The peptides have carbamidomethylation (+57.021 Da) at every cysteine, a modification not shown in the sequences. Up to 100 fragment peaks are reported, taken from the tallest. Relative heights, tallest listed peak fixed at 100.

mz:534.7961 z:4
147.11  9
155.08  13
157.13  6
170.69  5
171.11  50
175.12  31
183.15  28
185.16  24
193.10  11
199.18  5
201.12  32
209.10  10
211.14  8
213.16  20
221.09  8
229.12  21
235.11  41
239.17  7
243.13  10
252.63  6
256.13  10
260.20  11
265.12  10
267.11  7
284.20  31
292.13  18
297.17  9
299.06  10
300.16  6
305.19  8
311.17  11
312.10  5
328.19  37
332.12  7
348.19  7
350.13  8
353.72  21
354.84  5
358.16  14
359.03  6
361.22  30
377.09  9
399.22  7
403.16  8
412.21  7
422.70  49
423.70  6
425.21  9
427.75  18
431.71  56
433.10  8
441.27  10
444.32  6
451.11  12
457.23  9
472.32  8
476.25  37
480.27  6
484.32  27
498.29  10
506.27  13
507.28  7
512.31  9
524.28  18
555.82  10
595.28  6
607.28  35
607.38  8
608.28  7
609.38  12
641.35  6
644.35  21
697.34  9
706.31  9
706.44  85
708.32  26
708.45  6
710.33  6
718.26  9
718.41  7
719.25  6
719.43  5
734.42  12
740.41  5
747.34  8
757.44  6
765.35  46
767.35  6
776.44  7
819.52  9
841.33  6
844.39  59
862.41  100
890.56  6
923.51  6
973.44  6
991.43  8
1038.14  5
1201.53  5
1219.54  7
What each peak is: {"706.44": "y6", "175.12": "y1", "353.72": "y6(2+)", "524.28": "b5", "506.27": "b5-H2O", "734.42": "b7", "609.38": "y5", "311.17": "b6(2+)", "555.82": "y10(2+)", "425.21": "b4", "819.52": "y7", "472.32": "y4", "305.19": "y5(2+)", "890.56": "y8"}
Candidate: VSHTVPIYEGYALPHAILR [0.99]
Mods: none
Calculated mass: 2135.1528 Da
Error: +1.2 ppm
Matched intensity: 16%
Bonds covered: 11 of 18
Termini: one end was not made by the enzyme
Order not fixed by the main ion series: V1-T4, Y8-E9, G10-Y11, A16-L18

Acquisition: Enzymatic digestion was performed using trypsin. Recorded with HCD fragmentation (instrument: Q Exactive HF-X).